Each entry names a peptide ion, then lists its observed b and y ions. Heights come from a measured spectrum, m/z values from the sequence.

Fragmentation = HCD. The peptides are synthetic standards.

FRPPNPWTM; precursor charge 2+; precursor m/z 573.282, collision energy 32
150.058; 20% (y1)
251.106; 35% (y2)
304.177; 20% (b2)
306.666; 8% (b5^2+)
355.193; 20% (b6^2+)
437.185; 2% (y3)
448.232; 11% (b7^2+)
498.756; 15% (b8^2+)
499.747; 4% (y8^2+)
534.238; 7% (y4)
612.325; 100% (b5)
709.378; 4% (b6)
842.387; 17% (y7)
895.457; 37% (b7)
996.505; 7% (b8)
998.488; 14% (y8)

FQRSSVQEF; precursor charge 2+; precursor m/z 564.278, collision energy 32
166.086; 76% (y1)
276.134; 6% (b2)
295.129; 5% (y2)
303.653; 3% (b5^2+)
353.188; 6% (b6^2+)
417.217; 13% (b7^2+)
423.187; 3% (y3)
432.235; 9% (b3)
481.738; 8% (b8^2+)
490.743; 11% (y8^2+)
519.267; 5% (b4)
606.299; 30% (b5)
705.368; 95% (b6)
833.426; 100% (b7)
852.421; 13% (y7)
962.469; 43% (b8)
980.480; 4% (y8)

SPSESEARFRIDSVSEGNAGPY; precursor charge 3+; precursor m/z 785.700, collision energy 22
182.081; 1% (y1)
279.134; 68% (y2)
336.155; 21% (y3)
407.193; 3% (y4)
688.334; 4% (b12^2+)
781.384; 5% (b14^2+)
824.900; 2% (b15^2+)
889.421; 4% (b16^2+)
917.932; 4% (b17^2+)
974.953; 18% (b18^2+)
977.966; 1% (y18^2+)
1010.472; 38% (b19^2+)
1038.983; 100% (b20^2+)
1086.004; 2% (y20^2+)

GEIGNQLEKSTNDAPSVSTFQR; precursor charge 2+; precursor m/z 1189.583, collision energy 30
175.119; 14% (y1)
187.071; 2% (b2)
300.155; 2% (b3)
303.178; 6% (y2)
357.177; 2% (b4)
450.246; 8% (y3)
471.220; 4% (b5)
551.294; 12% (y4)
599.278; 13% (b6)
638.326; 37% (y5)
712.362; 8% (b7)
737.394; 7% (y6)
769.384; 9% (y14^2+)
833.905; 2% (y15^2+)
841.405; 12% (b8)
890.447; 2% (y16^2+)
921.479; 80% (y8)
954.477; 5% (y17^2+)
969.500; 6% (b9)
992.516; 100% (y9)
1011.498; 6% (y18^2+)
1040.009; 17% (y19^2+)
1056.532; 12% (b10)
1096.551; 18% (y20^2+)
1107.543; 16% (y10)
1157.580; 5% (b11)
1221.586; 15% (y11)
1271.623; 4% (b12)
1322.634; 24% (y12)
1386.650; 23% (b13)
1409.666; 49% (y13)
1457.687; 9% (b14)
1537.760; 22% (y14)
1666.803; 13% (y15)
1779.887; 5% (y16)

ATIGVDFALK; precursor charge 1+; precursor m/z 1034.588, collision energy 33
147.113; 28% (y1)
173.092; 12% (b2)
260.197; 40% (y2)
331.234; 48% (y3)
343.198; 64% (b4)
442.266; 14% (b5)
478.302; 100% (y4)
557.293; 33% (b6)
593.329; 75% (y5)
692.398; 13% (y6)
704.361; 15% (b7)
749.419; 44% (y7)
775.398; 21% (b8)
862.503; 22% (y8)
888.483; 8% (b9)
963.551; 9% (y9)

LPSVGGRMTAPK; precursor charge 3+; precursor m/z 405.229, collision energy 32
147.113; 21% (y1)
211.144; 9% (b2)
244.166; 81% (y2)
298.176; 2% (b3)
315.203; 8% (y3)
380.710; 2% (y7^2+)
409.221; 24% (y8^2+)
416.250; 2% (y4)
450.242; 2% (b9^2+)
458.755; 35% (y9^2+)
502.271; 100% (y10^2+)
547.291; 3% (y5)
550.798; 45% (y11^2+)
703.392; 1% (y6)
817.435; 53% (y8)
899.477; 2% (b9)
916.503; 16% (y9)
1003.535; 27% (y10)

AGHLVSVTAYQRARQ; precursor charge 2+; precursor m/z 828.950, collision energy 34
147.076; 7% (y1)
266.125; 100% (b3)
374.215; 9% (y3)
379.209; 67% (b4)
478.277; 39% (b5)
530.316; 3% (y4)
565.309; 10% (b6)
639.849; 3% (y11^2+)
664.378; 4% (b7)
696.391; 5% (y12^2+)
755.916; 29% (b14^2+)
764.921; 100% (y13^2+)
765.425; 59% (b8)
793.432; 7% (y14^2+)
821.438; 5% (y6)
892.475; 6% (y7)
993.522; 7% (y8)
1092.591; 6% (y9)
1179.623; 21% (y10)
1278.691; 22% (y11)
1391.775; 8% (y12)

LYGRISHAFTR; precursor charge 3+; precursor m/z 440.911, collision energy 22
175.119; 1% (y1)
276.167; 1% (y2)
277.155; 6% (b2)
316.169; 6% (y5^2+)
414.230; 29% (b7^2+)
423.235; 21% (y3)
449.748; 15% (b8^2+)
494.272; 34% (y4)
522.789; 94% (y9^2+)
523.283; 55% (b9^2+)
604.320; 100% (y10^2+)
631.331; 3% (y5)
690.393; 5% (b6)
827.452; 3% (b7)

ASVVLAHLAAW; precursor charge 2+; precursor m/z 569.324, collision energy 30
159.076; 19% (b2)
205.097; 100% (y1)
258.145; 33% (b3)
276.134; 52% (y2)
357.213; 19% (b4)
541.334; 5% (b6)
597.314; 16% (y5)
668.352; 22% (y6)
678.393; 23% (b7)
781.436; 45% (y7)
791.477; 31% (b8)
862.515; 59% (b9)
880.504; 42% (y8)
933.552; 48% (b10)
979.572; 7% (y9)